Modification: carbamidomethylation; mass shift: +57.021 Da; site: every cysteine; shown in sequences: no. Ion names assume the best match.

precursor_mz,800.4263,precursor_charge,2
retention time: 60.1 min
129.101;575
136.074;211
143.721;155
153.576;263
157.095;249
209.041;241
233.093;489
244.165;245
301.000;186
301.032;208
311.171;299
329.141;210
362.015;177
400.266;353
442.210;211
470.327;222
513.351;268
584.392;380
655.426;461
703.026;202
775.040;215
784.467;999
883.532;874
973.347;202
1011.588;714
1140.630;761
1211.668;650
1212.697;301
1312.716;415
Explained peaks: 244.165 y2, 400.266 y3, 513.351 y4, 584.392 y5, 655.426 y6, 784.467 y7, 883.532 y8, 1011.588 y9, 1140.630 y10, 1211.668 y11, 1312.716 y12, 157.095 b2, 442.210 b5-H2O, 129.101 a2, 233.093 MT internal, 329.141 AEQ internal
Potential peptides:
1. GVMTAEQVEAAIRPK | secure
Molecular formula: C68H118N20O22S
Calculated monoisotopic mass: 1598.8450 Da
Precursor error: -4.4 ppm
Explained intensity: 73%
Bond coverage: 12 of 14
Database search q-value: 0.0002
Taxon: Nitrospira moscoviensis
Precursor neutral mass: 1598.838 Da

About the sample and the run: The sample under study is from Nitrospira moscoviensis. Recorded for this sample: run type: fraction series; strain: M-1; genome: NZ_CP011801.1; material: cells; medium: NOB mineral salts medium with nitrite; setting: membrane bioreactor, steady state; extract: soluble protein fraction, high pH reversed-phase fractionated; fraction: high pH fraction 5. Protease used: trypsin. Source instrument: Q Exactive.